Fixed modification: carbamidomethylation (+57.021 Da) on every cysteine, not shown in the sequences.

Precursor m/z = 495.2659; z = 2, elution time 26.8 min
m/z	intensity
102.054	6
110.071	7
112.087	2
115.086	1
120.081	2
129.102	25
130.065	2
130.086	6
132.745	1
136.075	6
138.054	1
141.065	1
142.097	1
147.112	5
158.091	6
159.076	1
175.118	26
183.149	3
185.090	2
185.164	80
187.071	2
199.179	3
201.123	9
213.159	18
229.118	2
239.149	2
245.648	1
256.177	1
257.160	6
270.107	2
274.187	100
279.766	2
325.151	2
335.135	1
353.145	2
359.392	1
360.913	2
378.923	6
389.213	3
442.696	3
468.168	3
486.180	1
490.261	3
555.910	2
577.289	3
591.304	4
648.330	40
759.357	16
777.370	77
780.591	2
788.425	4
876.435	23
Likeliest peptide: IVEGTTDVR
Match probability: 0.99
Molecular formula: C41H72N12O16; Calculated mass: 988.5189 Da; Intensity explained: 80%
What each peak is:
102.054	6	immonium E
110.071	7	n/a
112.087	2	immonium R-NH3
115.086	1	n/a
120.081	2	n/a
129.102	25	n/a
130.065	2	n/a
130.086	6	n/a
132.745	1	n/a
136.075	6	n/a
138.054	1	n/a
141.065	1	GT-H2O internal
142.097	1	n/a
147.112	5	n/a
158.091	6	y1-NH3
159.076	1	GT internal
175.118	26	y1
183.149	3	n/a
185.090	2	n/a
185.164	80	a2
187.071	2	EG internal
199.179	3	n/a
201.123	9	VE-CO internal
213.159	18	b2
229.118	2	VE internal
239.149	2	n/a
245.648	1	n/a
256.177	1	y2-H2O
257.160	6	y2-NH3
270.107	2	n/a
274.187	100	y2
279.766	2	n/a
325.151	2	n/a
335.135	1	n/a
353.145	2	n/a
359.392	1	n/a
360.913	2	n/a
378.923	6	n/a
389.213	3	y3
442.696	3	n/a
468.168	3	n/a
486.180	1	n/a
490.261	3	y4
555.910	2	n/a
577.289	3	n/a
591.304	4	y5
648.330	40	y6
759.357	16	y7-H2O
777.370	77	y7
780.591	2	n/a
788.425	4	n/a
876.435	23	y8

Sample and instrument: Conditions of this sample: material: cell pellet. Digestion enzyme: trypsin. The peptides were measured on Q Exactive.